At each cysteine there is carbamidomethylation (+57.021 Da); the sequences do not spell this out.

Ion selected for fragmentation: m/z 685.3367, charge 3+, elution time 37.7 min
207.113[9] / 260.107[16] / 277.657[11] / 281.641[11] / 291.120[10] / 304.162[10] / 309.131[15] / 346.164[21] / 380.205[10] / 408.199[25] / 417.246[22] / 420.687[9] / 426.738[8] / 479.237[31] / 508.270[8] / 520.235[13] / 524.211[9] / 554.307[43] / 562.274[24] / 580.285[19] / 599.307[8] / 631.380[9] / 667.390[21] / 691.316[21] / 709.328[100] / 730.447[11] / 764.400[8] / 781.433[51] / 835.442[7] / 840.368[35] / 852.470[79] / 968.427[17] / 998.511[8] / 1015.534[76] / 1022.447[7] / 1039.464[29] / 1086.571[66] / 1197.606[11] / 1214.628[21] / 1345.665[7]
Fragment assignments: y2 304.162 | y3 417.246 | y4 554.307 | y4²⁺ 277.657 | y5 667.390 | y6 781.433 | y7 852.470 | y7²⁺ 426.738 | y8 1015.534 | y8²⁺ 508.270 | y9 1086.571 | y10 1214.628 | y11 1345.665 | b3 309.131 | b4 408.199 | b5 479.237 | b6 580.285 | b7 709.328 | b8 840.368 | b8²⁺ 420.687 | b9 968.427 | b10 1039.464 | b10²⁺ 520.235 | y6-NH3 764.400 | y7-NH3 835.442 | y8-NH3 998.511 | y10-NH3 1197.606 | y10-NH3²⁺ 599.307 | b3-H2O 291.120 | b6-H2O 562.274 | b6-H2O²⁺ 281.641 | b7-H2O 691.316 | b7-H2O²⁺ 346.164 | b10-NH3 1022.447 | a4 380.205 | MQ internal 260.107
Leading candidate: HGNVATEMQAYANLHLER, high
Modified residues: none; Mass error: +4.0 ppm; Explained intensity: 96%; Backbone bonds with an ion: 14 of 17; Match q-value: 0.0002

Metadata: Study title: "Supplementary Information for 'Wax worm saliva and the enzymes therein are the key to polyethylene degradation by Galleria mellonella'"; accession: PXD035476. Organism(s): Galleria mellonella. Recorded for this sample: material: saliva; time: larva; medium: beeswax. Proteins were subjected to digestion with trypsin. These spectra were measured on Q Exactive HF.